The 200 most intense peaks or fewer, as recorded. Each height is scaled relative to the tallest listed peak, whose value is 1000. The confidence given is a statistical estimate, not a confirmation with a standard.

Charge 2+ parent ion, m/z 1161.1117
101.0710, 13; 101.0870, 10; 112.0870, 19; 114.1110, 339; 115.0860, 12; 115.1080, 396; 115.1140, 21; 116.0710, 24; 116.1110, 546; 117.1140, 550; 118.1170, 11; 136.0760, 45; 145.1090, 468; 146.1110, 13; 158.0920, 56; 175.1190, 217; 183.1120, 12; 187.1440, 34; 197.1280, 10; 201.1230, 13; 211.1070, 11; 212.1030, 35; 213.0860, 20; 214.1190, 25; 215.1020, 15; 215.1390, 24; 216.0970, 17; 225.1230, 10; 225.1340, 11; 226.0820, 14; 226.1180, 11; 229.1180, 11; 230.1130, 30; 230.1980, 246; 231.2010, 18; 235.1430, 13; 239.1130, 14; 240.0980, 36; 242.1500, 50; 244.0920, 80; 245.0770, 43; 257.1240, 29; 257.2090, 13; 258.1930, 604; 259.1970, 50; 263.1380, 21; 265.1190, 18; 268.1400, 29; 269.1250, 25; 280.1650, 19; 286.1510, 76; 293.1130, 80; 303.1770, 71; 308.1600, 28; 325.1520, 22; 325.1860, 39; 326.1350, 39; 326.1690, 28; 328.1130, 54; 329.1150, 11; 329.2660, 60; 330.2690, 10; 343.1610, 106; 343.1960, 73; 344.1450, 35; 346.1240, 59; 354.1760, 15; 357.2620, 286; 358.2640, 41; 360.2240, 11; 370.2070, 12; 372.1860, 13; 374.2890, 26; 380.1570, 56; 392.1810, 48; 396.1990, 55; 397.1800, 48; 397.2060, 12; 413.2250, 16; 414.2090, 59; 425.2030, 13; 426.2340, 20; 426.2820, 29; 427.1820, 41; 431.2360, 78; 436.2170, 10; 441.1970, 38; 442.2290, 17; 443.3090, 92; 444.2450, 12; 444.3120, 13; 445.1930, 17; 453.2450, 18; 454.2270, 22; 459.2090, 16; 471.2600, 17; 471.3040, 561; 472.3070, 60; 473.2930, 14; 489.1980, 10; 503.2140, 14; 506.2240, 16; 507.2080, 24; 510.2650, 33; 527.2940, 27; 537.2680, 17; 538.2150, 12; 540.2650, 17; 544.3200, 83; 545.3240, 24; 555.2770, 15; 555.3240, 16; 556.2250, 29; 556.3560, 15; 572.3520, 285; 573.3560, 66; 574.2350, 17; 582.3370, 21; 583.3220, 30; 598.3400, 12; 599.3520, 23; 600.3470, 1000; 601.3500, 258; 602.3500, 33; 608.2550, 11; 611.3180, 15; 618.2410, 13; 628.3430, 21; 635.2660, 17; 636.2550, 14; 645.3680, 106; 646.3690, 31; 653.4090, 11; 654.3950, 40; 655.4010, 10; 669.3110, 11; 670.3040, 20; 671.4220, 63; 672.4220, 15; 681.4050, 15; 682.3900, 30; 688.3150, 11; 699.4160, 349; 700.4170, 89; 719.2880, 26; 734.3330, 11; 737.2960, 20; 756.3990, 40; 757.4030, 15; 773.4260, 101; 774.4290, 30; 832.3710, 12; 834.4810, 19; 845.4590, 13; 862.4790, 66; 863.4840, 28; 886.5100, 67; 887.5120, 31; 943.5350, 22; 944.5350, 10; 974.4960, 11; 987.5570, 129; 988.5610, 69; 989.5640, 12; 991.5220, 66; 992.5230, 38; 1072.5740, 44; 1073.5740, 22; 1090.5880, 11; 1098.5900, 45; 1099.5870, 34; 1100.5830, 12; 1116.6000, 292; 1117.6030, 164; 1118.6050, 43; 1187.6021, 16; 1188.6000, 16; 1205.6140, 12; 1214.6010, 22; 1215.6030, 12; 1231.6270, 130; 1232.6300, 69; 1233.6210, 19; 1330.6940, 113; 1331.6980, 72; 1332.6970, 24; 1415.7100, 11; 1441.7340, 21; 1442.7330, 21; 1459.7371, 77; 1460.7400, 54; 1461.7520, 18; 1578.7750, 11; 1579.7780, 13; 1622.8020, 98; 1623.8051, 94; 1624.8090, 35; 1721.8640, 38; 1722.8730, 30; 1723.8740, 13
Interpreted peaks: 600.3470 = b4+, 258.1930 = b1+, 471.3040 = b3+, 117.1140 = tag reporter, 116.1110 = tag reporter, 145.1090 = whole tag, 115.1080 = tag reporter, 699.4160 = b5+, 114.1110 = tag reporter, 1116.6000 = y9+, 357.2620 = b2+, 572.3520 = a4+, 601.3500 = b4+ M+1, 230.1980 = a1+, 175.1190 = y1+, 1117.6030 = y9+ M+1, 1231.6270 = y10+, 987.5570 = y8+, 1330.6940 = y11+, 343.1610 = int. VNE, 645.3680 = y5+, 773.4260 = y6+, 1622.8020 = y13+, 1623.8051 = y13+ M+1, 443.3090 = a3+, 700.4170 = b5+ M+1, 544.3200 = y4+, 244.0920 = int. NE, 293.1130 = int. YE, 431.2360 = y3+, 1459.7371 = y12+, 286.1510 = y2-NH3+, 343.1960 = int. TIQ, 1331.6980 = y11+ M+1, 303.1770 = y2+, 1232.6300 = y10+ M+1, 988.5610 = y8+ M+1, 886.5100 = y7+, 991.5220 = b7+, 862.4790 = b6+, 573.3560 = a4+ M+1, 671.4220 = a5+, 472.3070 = b3+ M+1, 329.2660 = a2+, 346.1240 = int. DET, 414.2090 = y3-NH3+, 158.0920 = y1-NH3+, 1460.7400 = y12+ M+1, 328.1130 = int. DET-H2O, 242.1500 = int. IQ, 259.1970 = b1+ M+1, 392.1810 = int. EVY, 136.0760 = imm Y, 1098.5900 = y9-H2O+, 1072.5740 = b8-H2O+, 1118.6050 = y9+ M+2, 245.0770 = int. DE, 358.2640 = b2+ M+1, 756.3990 = y6-NH3+, 325.1860 = int. TIQ-H2O, 326.1350 = int. EVD-H2O, 992.5230 = b7+ M+1, 1721.8640 = y14+, 1624.8090 = y13+ M+2, 212.1030 = int. QT-H2O, 344.1450 = int. EVD, 1099.5870 = y9-H2O+ M+1, 187.1440 = int. TI-CO, 602.3500 = b4+ M+2, 887.5120 = y7+ M+1, 646.3690 = y5+ M+1, 682.3900 = b5-NH3+, 774.4290 = y6+ M+1, 230.1130 = int. QT, 1722.8730 = y14+ M+1, 583.3220 = b4-NH3+, 257.1240 = int. QQ, 863.4840 = b6+ M+1, 527.2940 = y4-NH3+, 214.1190 = int. VN, 1332.6970 = y11+ M+2, 215.1390 = int. TI, 507.2080 = int. YEVD, 545.3240 = y4+ M+1, 1214.6010 = y10-NH3+, 1073.5740 = b8-H2O+ M+1, 325.1520 = int. VNE-H2O, 263.1380 = int. VY, 628.3430 = y5-NH3+, 1442.7330 = y12-H2O+ M+1, 1441.7340 = y12-H2O+, 582.3370 = b4-H2O+, 115.1140 = tag reporter, 834.4810 = a6+, 112.0870 = imm R-NH3, 231.2010 = a1+ M+1, 1461.7520 = y12+ M+2, 265.1190 = int. YE-CO, 445.1930 = int. VDET, 216.0970 = int. NE-CO, 442.2290 = int. VNEV, 413.2250 = y3-H2O+, 1187.6021 = b9-H2O+, 459.2090 = int. DETI, 506.2240 = int. NEVY, 1188.6000 = b9-H2O+ M+1, 672.4220 = a5+ M+1, 681.4050 = b5-H2O+, 757.4030 = y6-NH3+ M+1, 215.1020 = int. VD, 226.0820 = int. NE-H2O, 201.1230 = int. EV-CO, 146.1110 = whole tag M+1, 235.1430 = int. VY-CO, 845.4590 = b6-NH3+, 101.0710 = imm Q, 1723.8740 = y14+ M+2, 444.3120 = a3+ M+1, 1205.6140 = b9+, 1215.6030 = y10-NH3+ M+1, 1100.5830 = y9-H2O+ M+2, 370.2070 = int. LQQ, 444.2450 = int. TIQT, 989.5640 = y8+ M+2, 229.1180 = int. EV, 1090.5880 = b8+, 329.1150 = int. DET-H2O M+1, 974.4960 = b7-NH3+, 118.1170 = tag reporter M+1, 211.1070 = int. EV-H2O, 197.1280 = int. TI-H2O, 330.2690 = a2+ M+1
Potential peptides:
1. [iTRAQ4plex]-LVNEVYEVDETIQTLQQR: very strong, 99%
Modified residues: an iTRAQ 4-plex tag on the N-terminus | Mass error: +2.4 ppm | Matched intensity: 89% | Protein match: Tektin-3 (Tekt3, Q6X6Z7) | Neutral mass: 2320.209 Da

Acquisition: The biological material was derived from Mus musculus. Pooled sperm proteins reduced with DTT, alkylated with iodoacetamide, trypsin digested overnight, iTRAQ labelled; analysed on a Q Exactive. The sample: material: sperm; itraq mix: Cmtm4 knockout and wild type. Proteolysis was carried out with trypsin. Measurements were performed with Q Exactive as the instrument.